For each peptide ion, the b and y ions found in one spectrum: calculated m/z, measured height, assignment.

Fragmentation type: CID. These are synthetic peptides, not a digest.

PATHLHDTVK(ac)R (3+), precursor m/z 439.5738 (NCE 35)
169.097,90 = b(2)
173.116,20 = y(2)++
175.119,50 = y(1)
270.145,30 = b(3)
273.174,30 = y(4)++
329.177,370 = b(6)++
330.687,100 = y(5)++
345.224,50 = y(2)
386.690,380 = b(7)++
399.217,310 = y(6)++
407.204,160 = b(4)
444.293,50 = y(3)
455.759,100 = y(7)++
520.288,110 = b(5)
524.288,120 = y(8)++
545.341,210 = y(4)
571.801,40 = b(10)++
574.812,999 = y(9)++
610.331,509 = y(10)++
657.347,40 = b(6)
660.367,390 = y(5)
797.426,80 = y(6)
910.510,30 = y(7)

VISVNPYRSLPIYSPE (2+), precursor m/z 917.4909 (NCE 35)
332.145,170 = y(3)
495.209,90 = y(4)
513.303,30 = b(5)
608.293,20 = y(5)
613.848,10 = b(11)++
661.343,20 = y(11)++
670.390,30 = b(12)++
705.345,799 = y(6)
718.364,20 = y(12)++
751.922,80 = b(13)++
767.899,20 = y(13)++
773.419,20 = b(7)
795.438,180 = b(14)++
811.415,50 = y(14)++
818.429,40 = y(7)
843.964,120 = b(15)++
867.957,10 = y(15)++
905.461,20 = y(8)
929.520,50 = b(8)
1016.552,30 = b(9)
1061.563,30 = y(9)
1129.636,999 = b(10)
1224.626,10 = y(10)
1226.689,20 = b(11)
1321.679,110 = y(11)
1339.773,290 = b(12)
1435.722,50 = y(12)
1502.837,370 = b(13)
1589.869,350 = b(14)

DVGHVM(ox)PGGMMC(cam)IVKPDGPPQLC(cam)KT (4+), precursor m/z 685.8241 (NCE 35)
248.160,10 = y(2)
328.147,20 = b(6)++
373.697,20 = y(6)++
376.673,20 = b(7)++
405.184,90 = b(8)++
408.191,20 = y(3)
409.183,10 = b(4)
422.223,30 = y(7)++
433.695,60 = b(9)++
450.734,20 = y(8)++
484.934,20 = y(13)+++
499.215,360 = b(10)++
508.251,30 = b(5)
521.275,30 = y(4)
538.278,110 = y(14)+++
556.774,120 = y(10)++
564.735,410 = b(11)++
575.936,50 = b(16)+++
581.958,260 = y(15)+++
614.279,20 = b(17)+++
620.821,180 = y(11)++
625.638,100 = y(16)+++
633.286,30 = b(18)+++
644.751,260 = b(12)++
649.334,30 = y(5)
655.287,240 = b(6)
663.652,50 = y(18)+++
665.637,70 = b(19)+++
670.356,280 = y(12)++
696.003,270 = y(19)+++
701.293,190 = b(13)++
726.898,400 = y(13)++
740.674,50 = b(21)+++
745.015,10 = y(20)+++
746.387,130 = y(6)
750.827,190 = b(14)++
752.340,100 = b(7)
778.038,70 = y(21)+++
778.368,60 = b(22)+++
806.913,999 = y(14)++
809.361,80 = b(8)
814.874,80 = b(15)++
823.724,20 = y(22)+++
831.712,30 = b(23)+++
842.731,340 = y(23)+++
843.439,410 = y(7)
863.401,70 = b(16)++
866.383,110 = b(9)
872.433,509 = y(15)++
874.410,180 = b(24)+++
875.754,280 = y(24)+++
900.461,40 = y(8)
920.914,40 = b(17)++
937.953,70 = y(16)++
949.425,190 = b(18)++
966.464,180 = y(17)++
994.975,20 = y(18)++
997.423,190 = b(10)
997.951,130 = b(19)++
1043.501,90 = y(19)++
1110.507,30 = b(21)++
1112.541,20 = y(10)
1128.464,40 = b(11)
1167.049,10 = b(22)++

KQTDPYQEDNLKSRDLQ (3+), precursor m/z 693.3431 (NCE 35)
257.161,10 = b(2)
260.160,30 = y(2)
358.208,10 = b(3)
373.711,20 = y(6)++
430.253,10 = y(7)++
473.235,180 = b(4)
487.275,120 = y(8)++
531.289,30 = y(4)
544.788,80 = y(9)++
570.288,10 = b(5)
609.310,20 = y(10)++
610.265,20 = b(10)++
618.321,130 = y(5)
666.807,30 = b(11)++
673.339,70 = y(11)++
730.854,90 = b(12)++
733.352,30 = b(6)
746.416,100 = y(6)
754.871,20 = y(12)++
803.397,999 = y(13)++
852.421,20 = b(14)++
859.500,20 = y(7)
860.910,70 = y(14)++
861.410,120 = b(7)
909.935,110 = b(15)++
911.434,430 = y(15)++
966.477,370 = b(16)++
973.543,50 = y(8)
975.464,340 = y(16)++
990.453,20 = b(8)
1088.569,30 = y(9)
1105.480,40 = b(9)
1217.612,20 = y(10)
1219.523,20 = b(10)
1332.607,10 = b(11)

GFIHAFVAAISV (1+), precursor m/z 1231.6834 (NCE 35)
526.277,10 = b(5)
673.346,50 = b(6)
772.414,120 = b(7)
843.451,140 = b(8)
914.488,460 = b(9)
1027.594,999 = y(10)
1114.604,250 = b(11)

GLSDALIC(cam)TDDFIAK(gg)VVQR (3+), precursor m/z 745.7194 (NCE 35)
258.145,20 = b(3)
303.178,70 = y(2)
372.230,30 = y(5)++
373.172,50 = b(4)
402.246,120 = y(3)
407.748,100 = y(6)++
444.209,110 = b(5)
464.290,60 = y(7)++
501.314,160 = y(4)
537.825,40 = y(8)++
557.293,260 = b(6)
595.338,50 = y(9)++
652.852,170 = y(10)++
670.377,320 = b(7)
703.375,80 = y(11)++
783.391,919 = y(12)++
814.489,130 = y(6)
830.408,50 = b(8)
839.933,999 = y(13)++
867.922,40 = b(15)++
896.475,360 = y(14)++
917.456,30 = b(16)++
927.573,30 = y(7)
931.455,190 = b(9)
966.990,10 = b(17)++
989.507,270 = y(16)++
1031.020,30 = b(18)++
1033.023,689 = y(17)++
1046.482,10 = b(10)
1074.642,30 = y(8)
1161.509,10 = b(11)
1308.578,20 = b(12)
1405.743,10 = y(11)
1421.662,20 = b(13)

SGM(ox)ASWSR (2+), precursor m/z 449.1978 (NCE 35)
145.061,20 = b(2)
175.119,100 = y(1)
262.151,220 = y(2)
292.096,240 = b(3)
363.133,250 = b(4)
377.171,789 = y(6)++
405.682,130 = y(7)++
535.262,759 = y(4)
606.299,999 = y(5)
636.245,60 = b(6)
723.277,30 = b(7)
753.335,70 = y(6)
810.356,10 = y(7)

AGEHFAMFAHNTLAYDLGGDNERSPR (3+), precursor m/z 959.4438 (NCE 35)
272.172,10 = y(2)
359.204,30 = y(3)
379.699,150 = y(6)++
395.167,90 = b(4)
437.212,10 = y(7)++
481.713,10 = b(9)++
515.305,70 = y(4)
542.236,190 = b(5)
550.776,400 = y(10)++
608.289,40 = y(11)++
613.273,140 = b(6)
644.347,20 = y(5)
657.788,20 = b(12)++
689.821,30 = y(12)++
714.330,30 = b(13)++
725.339,40 = y(13)++
744.313,130 = b(7)
749.848,20 = b(14)++
758.390,140 = y(6)
781.882,10 = y(14)++
831.380,60 = b(15)++
832.405,90 = y(15)++
873.417,30 = y(7)
888.894,70 = b(16)++
889.427,190 = y(16)++
891.382,130 = b(8)
930.439,50 = y(8)
945.436,160 = b(17)++
987.460,10 = y(9)
993.475,310 = y(18)++
1059.971,70 = b(20)++
1067.009,619 = y(19)++
1099.478,70 = b(10)
1100.544,140 = y(10)
1116.992,20 = b(21)++
1132.529,529 = y(20)++
1168.048,999 = y(21)++
1181.513,60 = b(22)++
1213.521,30 = b(11)
1215.571,20 = y(11)
1303.080,20 = b(24)++
1310.111,40 = y(23)++
1314.568,20 = b(12)
1351.606,20 = b(25)++
1374.633,10 = y(24)++
1378.635,20 = y(12)
1427.652,20 = b(13)
1498.690,20 = b(14)
1776.780,50 = b(16)
1777.846,90 = y(16)

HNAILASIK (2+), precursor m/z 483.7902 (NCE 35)
147.113,50 = y(1)
252.109,380 = b(2)
260.197,50 = y(2)
310.679,10 = b(6)++
323.146,70 = b(3)
347.229,80 = y(3)
354.195,20 = b(7)++
418.266,70 = y(4)
436.230,90 = b(4)
531.350,140 = y(5)
549.314,80 = b(5)
620.352,110 = b(6)
644.434,220 = y(6)
707.383,150 = b(7)
715.471,869 = y(7)
820.468,100 = b(8)
829.514,999 = y(8)

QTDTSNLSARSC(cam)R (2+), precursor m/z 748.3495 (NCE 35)
335.150,10 = y(2)
422.182,50 = y(3)
525.759,30 = y(9)++
533.220,10 = b(5)
576.283,999 = y(10)++
578.283,20 = y(4)
633.796,90 = y(11)++
649.320,10 = y(5)
661.294,30 = b(12)++
684.320,200 = y(12)++
736.352,20 = y(6)
963.479,10 = y(8)
1074.517,20 = b(10)
1321.580,20 = b(12)

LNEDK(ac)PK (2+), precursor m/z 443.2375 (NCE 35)
228.134,360 = b(2)
244.166,210 = y(2)
329.674,10 = y(5)++
357.177,110 = b(3)
370.185,20 = b(6)++
386.695,90 = y(6)++
414.271,210 = y(3)
472.204,80 = b(4)
529.298,330 = y(4)
642.309,70 = b(5)
658.341,999 = y(5)
772.384,250 = y(6)

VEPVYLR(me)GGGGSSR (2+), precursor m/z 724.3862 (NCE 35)
463.226,10 = y(5)
512.270,10 = y(10)++
520.247,20 = y(6)
577.269,140 = y(7)
610.331,999 = y(12)++
674.852,20 = y(13)++
701.387,110 = b(6)
871.504,30 = b(7)
1273.654,20 = b(13)

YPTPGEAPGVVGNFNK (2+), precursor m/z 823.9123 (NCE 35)
261.123,60 = b(2)
362.171,130 = b(3)
408.224,40 = y(3)
466.253,30 = y(9)++
516.245,10 = b(5)
522.267,20 = y(4)
579.289,220 = y(5)
643.330,699 = y(13)++
645.288,100 = b(6)
678.357,250 = y(6)
693.854,410 = y(14)++
716.325,160 = b(7)
742.381,100 = y(15)++
777.425,30 = y(7)
834.447,40 = y(8)
870.399,20 = b(9)
931.500,959 = y(9)
969.468,170 = b(10)
1002.537,350 = y(10)
1068.536,190 = b(11)
1125.557,30 = b(12)
1131.579,120 = y(11)
1188.601,130 = y(12)
1239.600,60 = b(13)
1285.654,999 = y(13)
1386.701,240 = y(14)
1483.754,10 = y(15)
1500.712,40 = b(15)

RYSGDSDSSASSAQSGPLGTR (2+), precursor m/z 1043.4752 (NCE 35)
407.204,10 = b(3)
464.225,40 = b(4)
543.325,50 = y(5)
566.291,10 = y(12)++
579.252,799 = b(5)
600.346,60 = y(6)
653.323,20 = y(14)++
666.284,30 = b(6)
687.378,40 = y(7)
700.290,20 = b(14)++
781.311,999 = b(7)
815.437,30 = y(8)
820.843,10 = b(17)++
840.377,20 = y(18)++
868.343,20 = b(8)
886.474,70 = y(9)
955.375,50 = b(9)
956.419,20 = b(20)++
965.425,20 = y(20)++
973.506,50 = y(10)
1026.412,649 = b(10)
1060.538,30 = y(11)
1113.444,10 = b(11)
1131.575,70 = y(12)
1200.476,30 = b(12)
1218.607,40 = y(13)
1271.513,50 = b(13)
1305.639,999 = y(14)
1399.572,40 = b(14)
1420.666,30 = y(15)
1486.604,30 = b(15)
1507.698,679 = y(16)
1543.625,30 = b(16)
1622.725,10 = y(17)
1753.762,20 = b(18)
1766.779,30 = y(19)
1911.832,20 = b(20)
1929.842,40 = y(20)